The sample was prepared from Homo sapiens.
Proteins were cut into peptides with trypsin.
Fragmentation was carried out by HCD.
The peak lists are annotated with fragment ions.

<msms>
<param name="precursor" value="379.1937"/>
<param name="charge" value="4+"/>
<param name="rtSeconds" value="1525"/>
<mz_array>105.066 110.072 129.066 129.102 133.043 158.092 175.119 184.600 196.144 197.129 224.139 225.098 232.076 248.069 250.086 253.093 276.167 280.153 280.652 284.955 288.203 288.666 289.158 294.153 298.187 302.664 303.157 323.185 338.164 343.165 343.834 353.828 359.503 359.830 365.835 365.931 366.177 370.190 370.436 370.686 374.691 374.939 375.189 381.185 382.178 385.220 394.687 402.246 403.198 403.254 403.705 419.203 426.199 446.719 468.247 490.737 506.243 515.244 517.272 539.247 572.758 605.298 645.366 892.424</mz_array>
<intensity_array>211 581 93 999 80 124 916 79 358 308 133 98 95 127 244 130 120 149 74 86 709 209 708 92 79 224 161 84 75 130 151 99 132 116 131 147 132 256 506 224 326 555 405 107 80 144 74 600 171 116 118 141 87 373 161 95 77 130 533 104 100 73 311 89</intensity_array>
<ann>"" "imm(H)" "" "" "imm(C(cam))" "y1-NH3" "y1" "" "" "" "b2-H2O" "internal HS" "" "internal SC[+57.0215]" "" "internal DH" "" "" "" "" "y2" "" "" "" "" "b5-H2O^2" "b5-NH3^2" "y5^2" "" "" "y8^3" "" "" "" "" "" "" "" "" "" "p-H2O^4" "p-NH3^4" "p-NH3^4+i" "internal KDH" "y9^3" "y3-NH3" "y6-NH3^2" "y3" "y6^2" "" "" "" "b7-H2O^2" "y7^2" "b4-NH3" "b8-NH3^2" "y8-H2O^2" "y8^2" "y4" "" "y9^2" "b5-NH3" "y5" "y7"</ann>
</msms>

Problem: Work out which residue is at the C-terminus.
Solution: Arginine (R)

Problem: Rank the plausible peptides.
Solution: {"QLKDHSC[+57.0215]KDNIR": "99%"}

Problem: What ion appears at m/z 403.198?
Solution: m/z 403.198 is y6^2: the last 6 residues (CKDNIR), charge 2+.